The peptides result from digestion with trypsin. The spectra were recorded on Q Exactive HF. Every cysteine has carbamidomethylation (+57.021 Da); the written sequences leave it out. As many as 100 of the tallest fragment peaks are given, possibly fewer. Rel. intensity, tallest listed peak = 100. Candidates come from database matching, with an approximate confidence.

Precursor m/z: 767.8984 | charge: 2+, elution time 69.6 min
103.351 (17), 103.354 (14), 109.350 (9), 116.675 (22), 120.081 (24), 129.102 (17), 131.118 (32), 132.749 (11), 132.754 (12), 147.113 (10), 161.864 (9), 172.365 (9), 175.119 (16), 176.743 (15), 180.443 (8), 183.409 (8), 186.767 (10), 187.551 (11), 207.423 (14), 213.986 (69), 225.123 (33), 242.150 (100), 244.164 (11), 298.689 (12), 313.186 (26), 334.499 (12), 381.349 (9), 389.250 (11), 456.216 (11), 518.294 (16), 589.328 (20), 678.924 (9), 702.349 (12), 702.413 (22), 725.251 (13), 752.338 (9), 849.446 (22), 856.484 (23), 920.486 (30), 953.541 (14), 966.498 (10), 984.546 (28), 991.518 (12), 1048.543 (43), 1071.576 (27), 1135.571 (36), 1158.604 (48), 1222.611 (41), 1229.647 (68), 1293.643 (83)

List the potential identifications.
LQASSGAAM(ox)IAELTR
Match confidence: near certain, 99%
Competing matches: none

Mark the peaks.
y1 175.119, b2-NH3 225.123, b2 242.150, b3 313.186, y3 389.250, y4 518.294, y5 589.328, y14-H2O^2 702.349, y6 702.413, y7 849.446, y8-CH4SO 856.484, y8 920.486, y10-CH4SO 984.546, y9 991.518, y10 1048.543, y11-CH4SO 1071.576, y11 1135.571, y12-CH4SO 1158.604, y12 1222.611, y13-CH4SO 1229.647, y13 1293.643